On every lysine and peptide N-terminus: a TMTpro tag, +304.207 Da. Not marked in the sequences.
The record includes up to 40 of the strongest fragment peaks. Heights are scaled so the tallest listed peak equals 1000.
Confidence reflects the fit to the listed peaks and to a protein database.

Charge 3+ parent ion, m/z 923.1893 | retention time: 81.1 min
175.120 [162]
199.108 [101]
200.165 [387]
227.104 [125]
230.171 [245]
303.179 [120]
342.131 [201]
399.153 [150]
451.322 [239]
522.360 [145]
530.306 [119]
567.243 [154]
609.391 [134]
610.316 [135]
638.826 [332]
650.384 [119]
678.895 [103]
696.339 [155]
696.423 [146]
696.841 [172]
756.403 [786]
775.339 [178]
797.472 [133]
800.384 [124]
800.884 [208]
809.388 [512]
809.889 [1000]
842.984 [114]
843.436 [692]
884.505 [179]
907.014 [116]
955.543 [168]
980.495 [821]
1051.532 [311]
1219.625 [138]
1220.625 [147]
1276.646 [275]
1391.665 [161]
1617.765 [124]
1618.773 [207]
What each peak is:
y1 451.322
y2 522.360
y3 609.391
y4 696.423
y5 797.472
y6 884.505
y7 955.543
b6++ 650.384
b7++ 678.895
b10++ 842.984
b11++ 907.014
Best match: TANKFEGLSQQASTSSAK, probability 99%
Chemical formula: C101[13C]21H202N26[15N]6O39; Error: +4.6 ppm; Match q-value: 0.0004; From protein: Arf-GAP with SH3 domain, ANK repeat and PH domain-containing protein 1 (Asap1, Q9QWY8); Protein's organism: Mus musculus; Residues whose order the peaks leave open: T1-E6, L8-Q10

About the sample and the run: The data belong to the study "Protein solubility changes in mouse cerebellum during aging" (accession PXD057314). In terms of species, the sample is from Mus musculus. Sample details: run type: fraction series; material: cerebellum; fraction: 20. Protease used: trypsin. Instrument: Orbitrap Exploris 480 (fragmentation by HCD).